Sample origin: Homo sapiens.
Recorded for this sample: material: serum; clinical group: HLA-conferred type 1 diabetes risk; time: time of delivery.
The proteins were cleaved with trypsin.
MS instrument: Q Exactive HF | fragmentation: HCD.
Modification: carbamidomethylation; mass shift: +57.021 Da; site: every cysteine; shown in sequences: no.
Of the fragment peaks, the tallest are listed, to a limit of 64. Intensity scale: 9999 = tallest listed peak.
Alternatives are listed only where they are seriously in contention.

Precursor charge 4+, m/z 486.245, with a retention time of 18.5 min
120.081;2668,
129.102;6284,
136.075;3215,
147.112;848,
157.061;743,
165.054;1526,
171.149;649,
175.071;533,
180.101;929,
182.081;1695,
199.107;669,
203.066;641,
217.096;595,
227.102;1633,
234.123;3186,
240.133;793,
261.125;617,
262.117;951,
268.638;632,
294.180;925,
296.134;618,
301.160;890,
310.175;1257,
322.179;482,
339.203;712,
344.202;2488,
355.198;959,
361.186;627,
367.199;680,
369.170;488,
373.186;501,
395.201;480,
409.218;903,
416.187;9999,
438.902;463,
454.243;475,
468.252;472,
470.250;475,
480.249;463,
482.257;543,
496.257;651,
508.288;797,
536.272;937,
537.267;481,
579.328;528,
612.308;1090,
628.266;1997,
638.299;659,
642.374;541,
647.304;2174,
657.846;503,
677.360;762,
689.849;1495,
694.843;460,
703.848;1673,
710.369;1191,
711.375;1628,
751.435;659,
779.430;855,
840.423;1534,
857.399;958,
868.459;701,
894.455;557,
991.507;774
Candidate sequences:
  SGRDPN(+0.98)HFRPAGLPEKY (highly likely, 90%)
Modified residues: deamidation on N6
Elemental formula: C86H128N26O26
Bonds covered: 7 of 16
Source protein: Serum amyloid A-2 protein (SAA2, P0DJI9)
Taxon: Homo sapiens
Stretches of unproven order: S1-R3, P5-N6, H7-G12, P14-E15
Peak assignments: y1 182.081; y2 310.175; y4 536.272; y4^2 268.638; y11^2 657.846; y11^3 438.902; b3 301.160; b4 416.187; b6 628.266; b12^2 647.304; b13^2 703.848; b12-H2O^2 638.299; b13-H2O^2 694.843; internal-PAGL 339.203; internal-PEK 355.198; imm(F) 120.081; imm(Y) 136.075